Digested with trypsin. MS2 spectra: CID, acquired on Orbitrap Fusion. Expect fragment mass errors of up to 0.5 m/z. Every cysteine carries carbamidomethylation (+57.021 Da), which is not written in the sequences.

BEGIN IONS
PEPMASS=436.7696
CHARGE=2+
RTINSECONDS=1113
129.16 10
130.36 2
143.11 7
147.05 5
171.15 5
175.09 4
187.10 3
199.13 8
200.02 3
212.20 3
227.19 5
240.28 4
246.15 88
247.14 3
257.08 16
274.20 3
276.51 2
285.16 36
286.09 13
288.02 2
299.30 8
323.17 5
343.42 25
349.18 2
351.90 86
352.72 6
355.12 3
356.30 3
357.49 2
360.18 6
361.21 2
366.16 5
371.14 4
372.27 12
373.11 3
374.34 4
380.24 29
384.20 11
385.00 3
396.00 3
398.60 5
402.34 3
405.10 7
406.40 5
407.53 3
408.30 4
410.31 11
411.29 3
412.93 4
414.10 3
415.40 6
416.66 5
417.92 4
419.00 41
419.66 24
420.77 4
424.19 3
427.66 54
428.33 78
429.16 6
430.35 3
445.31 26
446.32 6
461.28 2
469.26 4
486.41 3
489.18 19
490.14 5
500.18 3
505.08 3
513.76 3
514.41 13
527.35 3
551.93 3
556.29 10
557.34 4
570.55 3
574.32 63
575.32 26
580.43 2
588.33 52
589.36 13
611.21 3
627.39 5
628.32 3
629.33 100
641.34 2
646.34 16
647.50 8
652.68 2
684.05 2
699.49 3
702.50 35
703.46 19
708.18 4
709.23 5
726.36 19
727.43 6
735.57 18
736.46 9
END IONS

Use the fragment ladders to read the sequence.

In neutral form, the 2+ precursor at m/z 436.7696 has a mass of 871.525 Da.

y ladder, starting at 19.018 for water plus a proton, read from the C-terminus:
y1 147.05: +128.03 = K/Q
y2 246.15: +99.10 = V
y3 374.34: +128.19 = K/Q
y4 445.31: +70.97 = A
y5 574.32: +129.01 = E
y6 702.50: +128.18 = K/Q
The gap from the last y ion to the whole peptide (MH+) is 170.03, which corresponds to a gap that may be A + V, or G + L/I (this step gives no order)

Series: b; read from: N-terminus; start: a proton (1.007):
b2 171.15: +170.14 = a gap that may be A + V, or G + L/I (this step gives no order)
b3 299.30: +128.15 = K/Q
b ion 627.39: +328.09 = a gap, not read here
b ion 726.36: +98.97 = V
MH+ less water exceeds the last b ion by 128.16, corresponding to K/Q

Sequence with mass gaps: (170.14 Da)(K/Q)EA(K/Q)V(K/Q).

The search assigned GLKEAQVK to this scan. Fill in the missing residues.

GL weighs 170.106, for the gap of 170.14.
Whole peptide: calculated 871.513 Da, measured 871.525.

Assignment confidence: near certain, 99%
Fragment annotation:
  246.15 y2
  351.90 y6^2
  574.32 y5
  427.66 precursor-H2O^2
  702.50 y6
  575.32 y5 isotope
  445.31 y4
  703.46 y6 isotope
  726.36 b7
  410.31 b4-H2O
  129.16 y1-H2O
  556.29 y5-H2O
  299.30 b3
  143.11 a2
  727.43 b7 isotope
  446.32 y4 isotope
  627.39 b6
  147.05 y1
  171.15 b2
  374.34 y3